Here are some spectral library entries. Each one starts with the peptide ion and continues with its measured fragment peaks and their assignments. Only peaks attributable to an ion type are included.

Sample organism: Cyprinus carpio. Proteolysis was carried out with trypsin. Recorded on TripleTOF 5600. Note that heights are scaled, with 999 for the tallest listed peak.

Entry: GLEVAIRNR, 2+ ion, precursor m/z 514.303
```
(445.254, 274) [y3]
(541.314, 70) [y4-17]
(558.346, 333) [y4]
(629.376, 999) [y5]
(857.487, 67) [y7]
```
Probability correct: 95%